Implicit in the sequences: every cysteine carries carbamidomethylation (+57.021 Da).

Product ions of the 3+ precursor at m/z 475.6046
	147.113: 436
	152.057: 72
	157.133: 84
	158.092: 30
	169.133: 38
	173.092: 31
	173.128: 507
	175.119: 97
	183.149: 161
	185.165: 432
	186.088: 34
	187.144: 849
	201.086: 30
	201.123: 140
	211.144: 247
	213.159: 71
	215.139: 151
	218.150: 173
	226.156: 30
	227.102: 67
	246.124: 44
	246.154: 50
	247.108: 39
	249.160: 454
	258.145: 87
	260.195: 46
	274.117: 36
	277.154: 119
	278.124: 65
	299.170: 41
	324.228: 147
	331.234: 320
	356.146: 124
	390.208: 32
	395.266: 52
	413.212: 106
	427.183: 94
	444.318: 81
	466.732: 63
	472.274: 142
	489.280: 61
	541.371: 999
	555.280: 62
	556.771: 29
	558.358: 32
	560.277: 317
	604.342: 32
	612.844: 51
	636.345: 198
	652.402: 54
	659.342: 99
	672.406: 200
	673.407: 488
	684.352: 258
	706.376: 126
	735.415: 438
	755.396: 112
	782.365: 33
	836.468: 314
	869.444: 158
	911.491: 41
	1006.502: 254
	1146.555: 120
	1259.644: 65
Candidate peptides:
* SLKPEEAEPLLAK: secure, 99%
PTMs: none; Calculated monoisotopic mass: 1423.7922 Da; Mass error: -0.2 ppm; Share of listed intensity explained: 34%; From protein: Nuclear anchorage protein 1 (anc-1, Q9N4M4); Peptide ends: one end was not made by the enzyme
Labelled peaks: 147.11 -> y1, 173.13 -> a2, 201.12 -> b2, 218.15 -> y2, 324.23 -> internal PLL, 331.23 -> y3, 356.15 -> internal PEE, 395.27 -> internal PLLA, 427.18 -> internal PEEA, 444.32 -> y4, 541.37 -> y5, 612.84 -> y11++, 652.40 -> y6-H2O, 684.35 -> b6, 755.40 -> b7

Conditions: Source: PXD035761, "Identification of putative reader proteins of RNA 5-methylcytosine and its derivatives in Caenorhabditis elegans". The sample analysed here came from Caenorhabditis elegans. Recorded for this sample: material: whole worm lysate, RNA bait pulldown; time: gravid adult; medium: NGM plates with E. coli HB101. The digest was prepared with trypsin. Instrument used: Q Exactive. Fragment m/z values are singly charged equivalents where a charge could be assigned, and as recorded otherwise.